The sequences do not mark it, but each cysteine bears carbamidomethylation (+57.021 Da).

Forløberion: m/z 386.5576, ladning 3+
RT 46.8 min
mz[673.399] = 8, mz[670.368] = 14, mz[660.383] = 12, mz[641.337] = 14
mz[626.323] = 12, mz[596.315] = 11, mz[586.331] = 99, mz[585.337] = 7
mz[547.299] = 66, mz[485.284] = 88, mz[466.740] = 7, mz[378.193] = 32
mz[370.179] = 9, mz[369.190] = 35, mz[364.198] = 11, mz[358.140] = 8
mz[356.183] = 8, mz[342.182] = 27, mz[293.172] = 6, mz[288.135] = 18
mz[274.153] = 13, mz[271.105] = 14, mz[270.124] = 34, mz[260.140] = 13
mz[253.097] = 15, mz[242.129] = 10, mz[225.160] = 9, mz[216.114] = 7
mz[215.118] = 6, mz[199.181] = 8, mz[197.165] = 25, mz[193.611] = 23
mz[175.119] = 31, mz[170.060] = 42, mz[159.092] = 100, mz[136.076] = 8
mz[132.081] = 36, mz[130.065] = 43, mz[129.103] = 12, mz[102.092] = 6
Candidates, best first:
1. KETLTPAELR - probable, 90%
Molecular formula: C50H88N14O17
Calculated mass: 1156.6452 Da
Precursor mass error: +5.0 ppm
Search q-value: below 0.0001
Organism: Mus musculus
Neutral mass: 1156.651 Da
Stretches of unproven order: K1-T5, A7-L9
Fragment ions:
175.119  y1
670.368  b6
585.337  y5
293.172  y5++

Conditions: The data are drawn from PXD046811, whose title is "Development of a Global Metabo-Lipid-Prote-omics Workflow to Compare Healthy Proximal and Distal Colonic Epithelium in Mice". The sample comes from Mus musculus. Conditions of this sample: genotype: wild type; health: healthy. Enzyme used for proteolysis: trypsin. How were the spectra acquired? On Q Exactive HF-X, using HCD.